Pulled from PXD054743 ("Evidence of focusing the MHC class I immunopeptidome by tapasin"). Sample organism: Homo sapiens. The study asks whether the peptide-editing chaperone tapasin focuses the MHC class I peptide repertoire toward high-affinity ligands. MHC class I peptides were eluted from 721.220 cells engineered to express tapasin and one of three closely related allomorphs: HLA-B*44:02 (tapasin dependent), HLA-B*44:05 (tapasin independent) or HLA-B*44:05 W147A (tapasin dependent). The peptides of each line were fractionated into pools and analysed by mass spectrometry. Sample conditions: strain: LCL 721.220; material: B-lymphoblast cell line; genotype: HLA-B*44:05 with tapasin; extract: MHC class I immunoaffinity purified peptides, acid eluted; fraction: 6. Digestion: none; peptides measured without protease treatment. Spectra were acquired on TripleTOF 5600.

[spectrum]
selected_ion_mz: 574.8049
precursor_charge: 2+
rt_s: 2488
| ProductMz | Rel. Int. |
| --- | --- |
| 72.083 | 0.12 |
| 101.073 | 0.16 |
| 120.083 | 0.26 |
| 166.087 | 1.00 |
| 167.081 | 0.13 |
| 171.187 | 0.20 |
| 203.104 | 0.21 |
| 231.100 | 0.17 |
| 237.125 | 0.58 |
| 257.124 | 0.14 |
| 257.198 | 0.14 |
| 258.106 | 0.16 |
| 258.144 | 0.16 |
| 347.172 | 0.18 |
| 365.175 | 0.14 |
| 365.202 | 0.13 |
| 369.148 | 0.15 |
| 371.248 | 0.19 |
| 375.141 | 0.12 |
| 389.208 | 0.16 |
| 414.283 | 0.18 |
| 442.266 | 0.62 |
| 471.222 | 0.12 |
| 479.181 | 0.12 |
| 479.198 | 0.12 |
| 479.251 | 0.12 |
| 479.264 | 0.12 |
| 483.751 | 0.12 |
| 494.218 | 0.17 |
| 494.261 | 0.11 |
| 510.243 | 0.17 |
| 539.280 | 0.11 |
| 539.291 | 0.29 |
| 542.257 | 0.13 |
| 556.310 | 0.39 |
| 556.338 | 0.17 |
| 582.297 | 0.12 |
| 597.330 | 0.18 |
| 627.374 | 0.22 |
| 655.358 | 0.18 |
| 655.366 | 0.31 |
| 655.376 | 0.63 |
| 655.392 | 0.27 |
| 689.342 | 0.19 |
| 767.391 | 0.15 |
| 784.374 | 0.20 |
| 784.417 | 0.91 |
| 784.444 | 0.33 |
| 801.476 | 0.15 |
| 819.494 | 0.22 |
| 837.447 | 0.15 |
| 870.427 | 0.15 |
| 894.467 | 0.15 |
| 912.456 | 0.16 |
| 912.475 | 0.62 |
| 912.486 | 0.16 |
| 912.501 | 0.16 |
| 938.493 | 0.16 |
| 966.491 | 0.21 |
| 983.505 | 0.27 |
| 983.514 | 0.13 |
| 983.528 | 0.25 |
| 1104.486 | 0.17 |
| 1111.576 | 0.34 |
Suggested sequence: KEAINVEQAF
Est. probability: 99%
Error: +6.9 ppm
Bond coverage: 7 of 9
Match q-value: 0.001
Protein: Ras-related protein Rab-7a (RAB7A, P51149)
Protein positions: 157-166
Organism: Homo sapiens
Observed mass: 1147.595 Da
Order not fixed by the main ion series: K1-E2, A3-I4
Annotated peaks:
- 166.087: y1
- 237.125: y2
- 494.218: y4
- 258.144: b2
- 442.266: b4
- 556.310: b5
- 655.376: b6
- 784.417: b7
- 912.475: b8
- 983.514: b9
- 347.172: y3-H2O
- 539.280: b5-NH3
- 767.391: b7-NH3
- 894.467: b8-H2O
- 966.491: b9-NH3
- 483.751: b9-NH3++
- 258.106: internal-EQ
- 471.222: internal-NVEQ
- 72.083: imm V
- 120.083: imm F